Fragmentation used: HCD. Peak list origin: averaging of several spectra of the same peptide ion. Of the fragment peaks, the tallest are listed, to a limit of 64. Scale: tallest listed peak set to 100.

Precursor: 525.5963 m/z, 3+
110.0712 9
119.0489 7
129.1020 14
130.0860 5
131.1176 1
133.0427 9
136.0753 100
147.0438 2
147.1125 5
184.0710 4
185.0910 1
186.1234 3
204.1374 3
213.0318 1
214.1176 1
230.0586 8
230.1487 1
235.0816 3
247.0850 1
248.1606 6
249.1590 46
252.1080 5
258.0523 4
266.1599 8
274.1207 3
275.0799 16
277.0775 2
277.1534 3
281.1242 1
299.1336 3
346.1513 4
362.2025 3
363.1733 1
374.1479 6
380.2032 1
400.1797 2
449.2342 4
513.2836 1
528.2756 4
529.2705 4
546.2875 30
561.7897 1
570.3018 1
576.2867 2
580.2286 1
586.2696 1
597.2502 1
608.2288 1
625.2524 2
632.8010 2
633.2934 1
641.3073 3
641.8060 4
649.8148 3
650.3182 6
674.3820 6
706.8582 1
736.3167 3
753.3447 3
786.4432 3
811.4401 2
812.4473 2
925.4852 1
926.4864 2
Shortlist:
1) YIC[Carbamidomethyl]NVNHKPSNTK (prob. 99%)
Modifications: carbamidomethylation on C3; Elemental formula: C67H107N21O21S; Monoisotopic mass: 1573.7671 Da; Bond coverage: 10 of 12
Peak annotations: [(147.1125, "y1"), (248.1606, "y2"), (362.2025, "y3"), (449.2342, "y4"), (546.2875, "y5"), (674.3820, "y6"), (811.4401, "y7"), (925.4852, "y8"), (380.2032, "y10 3+"), (649.8148, "y11 2+"), (277.1534, "b2"), (129.1020, "y1-H2O"), (130.0860, "y1-NH3"), (230.1487, "y2-H2O"), (528.2756, "y5-H2O"), (641.3073, "y11-NH3 2+"), (249.1590, "a2"), (185.0910, "int PS"), (186.1234, "int NV-CO"), (214.1176, "int NV"), (247.0850, "int C[Carbamidomethyl]N-CO"), (252.1080, "int NH"), (266.1599, "int HK"), (274.1207, "int IC[Carbamidomethyl]"), (275.0799, "int C[Carbamidomethyl]N"), (281.1242, "int PSN-H2O"), (299.1336, "int PSN"), (374.1479, "int C[Carbamidomethyl]NV"), (400.1797, "int PSNT"), (110.0712, "imm. H"), (133.0427, "imm. C(cam)"), (136.0753, "imm. Y"), (641.8060, "y11-NH3 2+ isotope"), (812.4473, "y7 isotope")]